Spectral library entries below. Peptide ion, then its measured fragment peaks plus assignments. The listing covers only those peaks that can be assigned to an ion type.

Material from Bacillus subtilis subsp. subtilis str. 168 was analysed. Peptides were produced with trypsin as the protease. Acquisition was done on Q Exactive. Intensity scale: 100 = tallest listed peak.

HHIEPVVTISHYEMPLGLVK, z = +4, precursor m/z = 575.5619
add_peak(102.056, 17) immonium E
add_peak(104.053, 8) immonium M
add_peak(110.072, 55) immonium H
add_peak(129.102, 31) y1-H2O
add_peak(130.086, 22) y1-NH3
add_peak(136.076, 26) immonium Y
add_peak(143.118, 6) internal LG-CO
add_peak(147.113, 42) y1
add_peak(169.134, 56) internal PV-CO
add_peak(171.113, 6) internal LG
add_peak(173.129, 61) internal VT-CO
add_peak(187.144, 26) internal TI-CO
add_peak(197.103, 7) internal SH-CO
add_peak(197.128, 21) internal PV
add_peak(201.124, 34) internal VT
add_peak(215.140, 13) internal TI
add_peak(225.098, 20) internal SH
add_peak(227.103, 38) internal EP
add_peak(246.182, 28) y2
add_peak(259.129, 11) b4++
add_peak(268.166, 9) internal PLG
add_peak(275.125, 97) b2
add_peak(296.197, 10) internal PVV
add_peak(362.185, 9) internal HIE-H2O
add_peak(370.199, 52) b3-H2O
add_peak(380.194, 6) internal HIE
add_peak(388.209, 28) b3
add_peak(416.288, 11) y4
add_peak(517.254, 72) b4
add_peak(614.305, 100) b5
add_peak(626.424, 30) y6
add_peak(713.374, 44) b6
add_peak(793.932, 11) y14++
add_peak(886.503, 19) y8
add_peak(1049.568, 36) y9
add_peak(1186.626, 19) y10
add_peak(1273.660, 9) y11
add_peak(1487.783, 22) y13
ID confidence: very strong

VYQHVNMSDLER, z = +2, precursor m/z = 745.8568
add_peak(101.071, 33) immonium Q
add_peak(110.072, 71) immonium H
add_peak(112.087, 4) immonium R-NH3
add_peak(136.076, 43) immonium Y
add_peak(158.093, 5) y1-NH3
add_peak(175.119, 34) y1
add_peak(209.140, 18) internal HV-CO
add_peak(235.145, 44) a2
add_peak(237.134, 15) internal HV
add_peak(238.129, 3) internal QH-CO
add_peak(263.140, 25) b2
add_peak(266.124, 13) internal QH
add_peak(292.129, 8) internal YQ
add_peak(391.197, 10) b3
add_peak(400.218, 4) y3-NH3
add_peak(417.247, 37) y3
add_peak(429.189, 4) internal YQH
add_peak(500.263, 19) a4
add_peak(528.255, 24) b4
add_peak(532.268, 3) y4
add_peak(599.332, 8) a5
add_peak(619.305, 14) y5
add_peak(627.327, 16) b5
add_peak(750.348, 10) y6
add_peak(847.361, 5) y7-NH3
add_peak(864.388, 100) y7
add_peak(963.459, 70) y8
add_peak(1100.514, 86) y9
add_peak(1210.556, 21) y10-H2O
add_peak(1228.580, 6) y10
ID confidence: very strong

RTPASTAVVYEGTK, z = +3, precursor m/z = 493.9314
add_peak(129.102, 23) y1-H2O
add_peak(130.086, 13) y1-NH3
add_peak(136.076, 30) immonium Y
add_peak(143.118, 14) internal AV-CO
add_peak(145.098, 28) internal TA-CO
add_peak(147.113, 22) y1
add_peak(171.113, 8) internal AV
add_peak(171.149, 14) internal VV-CO
add_peak(173.091, 16) internal TA
add_peak(199.145, 9) internal VV
add_peak(235.144, 11) internal VY-CO
add_peak(248.163, 10) y2
add_peak(258.155, 10) b2
add_peak(263.137, 6) internal VY
add_peak(298.661, 7) b6-H2O++
add_peak(305.182, 48) y3
add_peak(334.179, 10) b7-H2O++
add_peak(350.136, 8) internal YEG
add_peak(416.213, 13) y4-H2O
add_peak(426.247, 23) b4
add_peak(434.225, 27) y4
add_peak(586.329, 6) a6
add_peak(596.313, 31) b6-H2O
add_peak(597.289, 100) y5
add_peak(614.327, 22) b6
add_peak(657.368, 20) a7
add_peak(685.363, 67) b7
add_peak(696.358, 96) y6
add_peak(784.433, 14) b8
add_peak(795.420, 39) y7
ID confidence: very strong